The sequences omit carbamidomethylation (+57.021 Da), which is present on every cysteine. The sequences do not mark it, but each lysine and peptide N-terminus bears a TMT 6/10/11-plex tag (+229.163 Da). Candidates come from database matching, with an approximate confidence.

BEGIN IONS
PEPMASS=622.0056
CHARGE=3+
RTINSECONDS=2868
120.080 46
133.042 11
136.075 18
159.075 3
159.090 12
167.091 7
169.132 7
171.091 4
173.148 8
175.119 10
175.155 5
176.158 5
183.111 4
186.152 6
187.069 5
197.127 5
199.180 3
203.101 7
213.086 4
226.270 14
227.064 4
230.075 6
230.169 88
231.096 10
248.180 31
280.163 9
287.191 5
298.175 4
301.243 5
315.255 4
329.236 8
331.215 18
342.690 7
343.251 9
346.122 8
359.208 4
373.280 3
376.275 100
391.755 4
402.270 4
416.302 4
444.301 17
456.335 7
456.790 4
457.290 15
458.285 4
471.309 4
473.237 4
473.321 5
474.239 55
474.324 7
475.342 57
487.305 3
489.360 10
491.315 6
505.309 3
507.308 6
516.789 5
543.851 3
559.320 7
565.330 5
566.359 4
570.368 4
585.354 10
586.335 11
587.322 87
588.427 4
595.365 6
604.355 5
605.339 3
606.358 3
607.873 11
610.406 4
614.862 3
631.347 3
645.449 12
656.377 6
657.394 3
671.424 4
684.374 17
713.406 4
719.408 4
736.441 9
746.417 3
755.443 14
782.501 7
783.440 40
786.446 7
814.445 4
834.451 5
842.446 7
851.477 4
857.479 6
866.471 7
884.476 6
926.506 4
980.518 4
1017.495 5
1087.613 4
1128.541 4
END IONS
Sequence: EDLPVTEDNFVK
Confidence in the match: 99%
Also possible: none close
Modifications: only the fixed ones; Elemental formula: C78[13C]8H136N16[15N]2O27; Theoretical neutral mass: 1863.0031 Da; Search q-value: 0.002; Organism: Homo sapiens; Measured neutral mass: 1862.995 Da; Order not shown by the fragments: N9-F10
Annotated peaks: 376.275 y1; 230.169 tag ion; 587.322 b3; 475.342 y2; 474.239 b2; 120.080 imm(F); 783.440 b5; 331.215 a1; 684.374 b4; 755.443 a5; 231.096 int(TE); 736.441 y4; 280.163 int(PVT-H2O); 346.122 int(TED); 559.320 a3; 866.471 b6-H2O; 203.101 int(TE-CO); 169.132 int(PV-CO); 884.476 b6; 230.075 int(DN); 656.377 a4; 834.451 y5-NH3; 197.127 int(PV); 213.086 int(TE-H2O); 1128.541 b8; 851.477 y5; 359.208 b1; 980.518 y6; 298.175 int(PVT)

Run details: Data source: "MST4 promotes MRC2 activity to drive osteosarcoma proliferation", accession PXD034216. The biological material was derived from Homo sapiens. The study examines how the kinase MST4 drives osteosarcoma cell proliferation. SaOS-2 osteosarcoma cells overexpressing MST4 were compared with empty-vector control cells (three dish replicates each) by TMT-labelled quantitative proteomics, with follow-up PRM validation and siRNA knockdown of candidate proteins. Conditions of this sample: strain: SaOS-2; material: osteosarcoma cells; tmt mix: MST4 overexpression and empty vector control, three replicates each. Proteolysis was carried out with trypsin. Mass spectrometer: Orbitrap Fusion. Fragmentation method: HCD.